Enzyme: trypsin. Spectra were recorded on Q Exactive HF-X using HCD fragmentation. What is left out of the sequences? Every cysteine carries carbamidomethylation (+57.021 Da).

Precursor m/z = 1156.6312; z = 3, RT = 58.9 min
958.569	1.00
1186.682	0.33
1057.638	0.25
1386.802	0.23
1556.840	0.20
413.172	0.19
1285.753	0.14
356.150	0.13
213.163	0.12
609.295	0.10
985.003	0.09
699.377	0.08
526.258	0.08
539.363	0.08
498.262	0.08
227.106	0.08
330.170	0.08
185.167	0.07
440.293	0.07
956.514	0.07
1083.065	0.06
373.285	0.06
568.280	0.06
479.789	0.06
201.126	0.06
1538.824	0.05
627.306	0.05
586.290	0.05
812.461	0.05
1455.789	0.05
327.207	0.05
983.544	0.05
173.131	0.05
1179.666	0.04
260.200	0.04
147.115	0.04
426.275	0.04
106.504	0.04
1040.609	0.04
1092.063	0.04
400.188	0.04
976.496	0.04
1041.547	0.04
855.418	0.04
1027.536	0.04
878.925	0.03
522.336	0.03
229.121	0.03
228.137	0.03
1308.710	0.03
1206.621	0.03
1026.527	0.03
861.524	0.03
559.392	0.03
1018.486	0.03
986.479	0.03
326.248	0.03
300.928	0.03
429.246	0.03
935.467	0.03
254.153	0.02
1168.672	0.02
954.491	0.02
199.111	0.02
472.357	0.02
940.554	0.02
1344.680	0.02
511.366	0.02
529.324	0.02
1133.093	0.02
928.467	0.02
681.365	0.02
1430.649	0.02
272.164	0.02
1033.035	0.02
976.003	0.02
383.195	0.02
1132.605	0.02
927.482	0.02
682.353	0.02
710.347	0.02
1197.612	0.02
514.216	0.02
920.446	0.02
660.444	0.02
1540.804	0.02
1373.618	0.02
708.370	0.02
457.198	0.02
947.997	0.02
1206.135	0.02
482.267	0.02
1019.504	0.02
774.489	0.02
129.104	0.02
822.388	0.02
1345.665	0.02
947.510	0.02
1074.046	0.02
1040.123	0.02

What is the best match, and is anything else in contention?
LVLNVGYSHPVEFTPEEGITVEVPSNTSVIIK
ID confidence: confident, 99%
Other candidates: none

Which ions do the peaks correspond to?
129.104: y1-H2O
147.115: y1
173.131: internal TV-CO
185.167: a2
199.111: internal TP
201.126: internal TV
213.163: b2
227.106: internal PE
228.137: internal LN
229.121: internal VE
254.153: internal GIT-H2O
260.200: y2
272.164: internal GIT
326.248: b3
327.207: internal VLN
330.170: internal TVE
356.150: internal PEE
373.285: y3
400.188: internal PSNT
413.172: internal PEEG
426.275: internal VLNV
440.293: b4
457.198: internal TPEE
472.357: y4
479.789: y9 2+
511.366: a5
522.336: b5-NH3
526.258: internal PEEGI
529.324: y10 2+
539.363: b5
559.392: y5
586.290: internal PSNTSV
627.306: internal PEEGIT
660.444: y6
774.489: y7
940.554: y9-H2O
958.569: y9
976.003: b18-H2O 2+
976.496: b18-NH3 2+
983.544: b9
985.003: b18 2+
1033.035: b19-NH3 2+
1040.609: y10-NH3
1041.547: b19 2+
1057.638: y10
1083.065: b20-H2O 2+
1092.063: b20 2+
1132.605: b21-H2O 2+
1133.093: b21-NH3 2+
1168.672: y11-H2O
1179.666: b11
1186.682: y11
1197.612: b22-NH3 2+
1206.135: b22 2+
1285.753: y12
1308.710: b12
1386.802: y13
1455.789: b13
1538.824: b14-H2O
1556.840: b14

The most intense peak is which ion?
m/z: 958.569 | Ion: y9 | Description: the last 9 residues (PSNTSVIIK), charge 1+

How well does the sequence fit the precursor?
Taking 1156.6151 as the calculated m/z, the error equals +13.9 ppm.

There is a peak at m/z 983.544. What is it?
Ion b9 is the peak at m/z 983.544: the first 9 residues (LVLNVGYSH), charge 1+.